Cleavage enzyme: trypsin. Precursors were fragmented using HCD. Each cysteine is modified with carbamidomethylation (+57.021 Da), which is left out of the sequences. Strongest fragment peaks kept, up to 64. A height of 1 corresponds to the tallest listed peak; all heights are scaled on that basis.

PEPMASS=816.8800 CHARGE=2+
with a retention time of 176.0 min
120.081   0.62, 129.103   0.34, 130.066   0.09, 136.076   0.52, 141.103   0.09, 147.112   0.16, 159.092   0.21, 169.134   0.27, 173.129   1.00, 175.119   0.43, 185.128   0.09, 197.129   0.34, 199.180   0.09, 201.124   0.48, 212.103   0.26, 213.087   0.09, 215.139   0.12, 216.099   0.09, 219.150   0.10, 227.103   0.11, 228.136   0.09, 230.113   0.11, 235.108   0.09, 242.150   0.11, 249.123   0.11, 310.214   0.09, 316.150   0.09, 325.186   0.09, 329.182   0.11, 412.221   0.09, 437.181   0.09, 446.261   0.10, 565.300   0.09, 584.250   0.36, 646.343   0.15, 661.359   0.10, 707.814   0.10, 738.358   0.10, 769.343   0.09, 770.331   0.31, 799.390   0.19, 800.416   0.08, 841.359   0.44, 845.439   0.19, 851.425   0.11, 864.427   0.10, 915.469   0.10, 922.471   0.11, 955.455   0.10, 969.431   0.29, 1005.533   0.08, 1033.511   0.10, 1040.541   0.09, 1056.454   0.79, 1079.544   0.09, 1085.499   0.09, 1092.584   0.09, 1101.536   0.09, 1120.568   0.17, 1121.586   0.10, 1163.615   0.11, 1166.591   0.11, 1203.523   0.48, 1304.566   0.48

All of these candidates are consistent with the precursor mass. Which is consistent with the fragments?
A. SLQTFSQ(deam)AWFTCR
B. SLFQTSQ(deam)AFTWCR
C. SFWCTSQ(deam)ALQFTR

A, SLQTFSQ(deam)AWFTCR.

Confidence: 99%
Fragment annotation: 120.081: Imm-F, 159.092: Imm-W, 173.129: a2, 175.119: y1, 201.124: b2, 212.103: internal QT-H2O, 230.113: internal QT, 235.108: internal FS, 242.150: internal LQ, 249.123: internal TF, 329.182: b3, 412.221: b4-H2O, 707.814: y11-H2O++, 769.343: y5, 864.427: b8, 969.431: y7, 1056.454: y8, 1203.523: y9, 1304.566: y10